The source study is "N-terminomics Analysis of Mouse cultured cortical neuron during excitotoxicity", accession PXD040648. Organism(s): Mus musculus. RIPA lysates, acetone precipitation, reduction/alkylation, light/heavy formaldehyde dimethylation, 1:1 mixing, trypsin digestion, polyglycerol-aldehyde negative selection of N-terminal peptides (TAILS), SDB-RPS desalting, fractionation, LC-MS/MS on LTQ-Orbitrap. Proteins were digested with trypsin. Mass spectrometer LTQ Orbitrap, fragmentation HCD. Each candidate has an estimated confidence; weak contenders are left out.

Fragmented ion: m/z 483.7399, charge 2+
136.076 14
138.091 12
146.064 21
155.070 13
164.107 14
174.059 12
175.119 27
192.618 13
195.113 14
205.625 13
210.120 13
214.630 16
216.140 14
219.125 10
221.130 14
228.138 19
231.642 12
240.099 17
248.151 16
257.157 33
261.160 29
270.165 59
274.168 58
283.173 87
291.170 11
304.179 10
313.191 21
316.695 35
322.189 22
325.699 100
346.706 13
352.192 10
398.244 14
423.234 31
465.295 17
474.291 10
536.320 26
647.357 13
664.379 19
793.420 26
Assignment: (ac)-MEQLTFR, 99%
Modified residues: acetylation on the N-terminus
Elemental formula: C42H67N11O13S
Error: +1.2 ppm
Backbone bonds with an ion: 6 of 6
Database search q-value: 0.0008
Precursor neutral mass: 965.465 Da
Fragment assignments: 146.064 (a1+), 174.059 (b1+), 175.119 (y1+), 304.179 (y2-H2O+), 322.189 (y2+), 423.234 (y3+), 536.320 (y4+), 647.357 (y5-NH3+), 664.379 (y5+), 793.420 (y6+)